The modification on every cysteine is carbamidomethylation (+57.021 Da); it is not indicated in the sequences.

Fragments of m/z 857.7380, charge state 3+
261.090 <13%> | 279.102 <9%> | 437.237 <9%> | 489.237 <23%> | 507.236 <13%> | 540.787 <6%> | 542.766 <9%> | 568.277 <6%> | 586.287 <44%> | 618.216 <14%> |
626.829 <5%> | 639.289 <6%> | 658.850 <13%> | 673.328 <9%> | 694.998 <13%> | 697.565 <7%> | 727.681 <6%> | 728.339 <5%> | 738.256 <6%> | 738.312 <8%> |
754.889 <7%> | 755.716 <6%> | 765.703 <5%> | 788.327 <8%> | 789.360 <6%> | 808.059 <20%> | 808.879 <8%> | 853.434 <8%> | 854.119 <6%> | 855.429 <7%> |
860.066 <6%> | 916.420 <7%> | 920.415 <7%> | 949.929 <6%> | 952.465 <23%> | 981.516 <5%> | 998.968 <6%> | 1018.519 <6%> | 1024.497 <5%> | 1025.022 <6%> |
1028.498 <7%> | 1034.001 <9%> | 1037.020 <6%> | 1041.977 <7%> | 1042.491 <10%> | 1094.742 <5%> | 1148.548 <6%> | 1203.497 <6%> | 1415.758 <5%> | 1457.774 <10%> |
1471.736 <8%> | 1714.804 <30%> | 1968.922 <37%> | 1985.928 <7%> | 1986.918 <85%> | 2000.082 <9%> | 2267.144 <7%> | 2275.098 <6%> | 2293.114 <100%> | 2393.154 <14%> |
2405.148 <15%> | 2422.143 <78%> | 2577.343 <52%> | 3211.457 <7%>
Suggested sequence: GMADQDGLKPTIDKPSEDSPPLEM
Assignment confidence: very likely
Mods: none
Precursor error: +1.6 ppm
Matched intensity: 45%
Bonds covered: 9 of 23
Protein match: Inter-alpha-trypsin inhibitor heavy chain H1 (ITIH1, P19827)
Residues: 613-636
Precursor neutral mass: 2570.192 Da
Specificity: one end was not made by the enzyme
Order taken from the database: G1-D6, G7-L8, T11-D18, P21-L22
Fragment matches: 261.090 is y2-H2O | 279.102 is y2 | 437.237 is int. PPLE | 489.237 is y4 | 507.236 is b10++ | 568.277 is y5-H2O | 586.287 is y5 | 618.216 is b6 | 673.328 is y6 | 788.327 is b8 | 916.420 is b9 | 949.929 is b18++ | 1041.977 is b20++ | 1968.922 is b19-NH3 | 1985.928 is b19 | 2275.098 is b22-H2O | 2293.114 is b22 | 2405.148 is b23-NH3 | 2422.143 is b23

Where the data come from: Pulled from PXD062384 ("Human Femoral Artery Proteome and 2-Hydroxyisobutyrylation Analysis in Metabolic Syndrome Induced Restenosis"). Organism: Homo sapiens. The digest was prepared with trypsin. These spectra were measured on timsTOF Pro. Multiply charged fragments may be listed at their singly charged m/z, since the data were charge-deconvoluted.